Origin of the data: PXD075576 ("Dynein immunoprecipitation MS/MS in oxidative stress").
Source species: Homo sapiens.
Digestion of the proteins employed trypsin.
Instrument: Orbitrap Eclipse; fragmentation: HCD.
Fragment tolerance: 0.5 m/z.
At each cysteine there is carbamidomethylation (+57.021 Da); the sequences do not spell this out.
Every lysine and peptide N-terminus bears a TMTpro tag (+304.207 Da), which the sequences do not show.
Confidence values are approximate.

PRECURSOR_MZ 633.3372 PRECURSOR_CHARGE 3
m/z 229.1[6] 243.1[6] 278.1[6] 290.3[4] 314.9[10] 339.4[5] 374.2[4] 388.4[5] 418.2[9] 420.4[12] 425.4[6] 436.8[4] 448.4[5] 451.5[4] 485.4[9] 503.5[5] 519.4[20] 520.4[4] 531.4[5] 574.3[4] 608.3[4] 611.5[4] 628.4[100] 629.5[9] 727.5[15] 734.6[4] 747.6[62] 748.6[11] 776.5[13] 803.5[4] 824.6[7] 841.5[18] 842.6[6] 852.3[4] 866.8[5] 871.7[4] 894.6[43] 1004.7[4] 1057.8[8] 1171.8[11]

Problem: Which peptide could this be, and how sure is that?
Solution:
1) DVLDFYNVPIQDR (very high, 99%)

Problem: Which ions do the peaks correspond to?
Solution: 290.3 y2, 418.2 y3, 531.4 y4, 628.4 y5, 314.9 y5 2+, 727.5 y6, 841.5 y7, 1004.7 y8, 420.4 b1, 519.4 b2, 747.6 b4, 894.6 b5, 1057.8 b6, 1171.8 b7, 611.5 y5-NH3, 824.6 y7-NH3, 629.5 y5 isotope, 748.6 b4 isotope, 842.6 y7 isotope